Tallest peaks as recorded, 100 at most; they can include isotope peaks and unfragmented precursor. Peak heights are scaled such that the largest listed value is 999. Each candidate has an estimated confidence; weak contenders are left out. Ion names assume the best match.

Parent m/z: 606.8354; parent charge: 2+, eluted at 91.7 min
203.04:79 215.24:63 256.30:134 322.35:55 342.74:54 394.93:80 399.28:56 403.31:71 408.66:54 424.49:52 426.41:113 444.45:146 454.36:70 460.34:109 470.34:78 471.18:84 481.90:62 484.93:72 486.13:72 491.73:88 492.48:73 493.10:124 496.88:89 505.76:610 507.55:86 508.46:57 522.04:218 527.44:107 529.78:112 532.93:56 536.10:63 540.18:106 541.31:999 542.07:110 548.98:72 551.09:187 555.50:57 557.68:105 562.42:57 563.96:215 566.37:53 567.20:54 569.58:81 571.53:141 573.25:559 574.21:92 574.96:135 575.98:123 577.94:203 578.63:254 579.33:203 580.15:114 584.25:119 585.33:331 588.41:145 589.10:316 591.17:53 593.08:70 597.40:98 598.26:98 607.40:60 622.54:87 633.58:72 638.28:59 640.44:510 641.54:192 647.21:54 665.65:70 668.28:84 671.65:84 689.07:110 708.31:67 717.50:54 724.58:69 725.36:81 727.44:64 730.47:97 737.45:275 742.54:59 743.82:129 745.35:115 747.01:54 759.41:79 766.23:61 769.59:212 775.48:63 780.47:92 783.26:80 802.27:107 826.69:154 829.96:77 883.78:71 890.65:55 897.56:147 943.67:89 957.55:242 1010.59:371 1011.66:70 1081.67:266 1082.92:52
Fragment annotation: 444.45 -> y4, 573.25 -> y5, 759.41 -> y6, 957.55 -> y8, 256.30 -> b3, 454.36 -> b5, 640.44 -> b6, 769.59 -> b7, 897.56 -> b8, 1010.59 -> b9, 1081.67 -> b10, 555.50 -> y5-H2O, 742.54 -> y6-NH3, 426.41 -> y4-H2O or a5, 574.21 -> y5 iso1, 641.54 -> b6 iso1
Peptide matches:
- ALAPTWEQLAL | 99%
Mods: none | Chemical formula: C57H89N13O16 | Error: +1.0 ppm | Matched intensity: 25% | Bonds covered: 7 of 10 | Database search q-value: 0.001 | Organism: Homo sapiens | Order taken from the database: A1-A3, P4-T5

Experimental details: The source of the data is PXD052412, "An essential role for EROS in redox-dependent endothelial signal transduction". Sample source (organism): Homo sapiens. Experimental condition: strain: HUVEC; material: cells. The peptides result from digestion with trypsin. Spectra were acquired by CID fragmentation; the instrument was LTQ Orbitrap Elite. Low-resolution MS/MS; allow 0.5 m/z on fragment masses.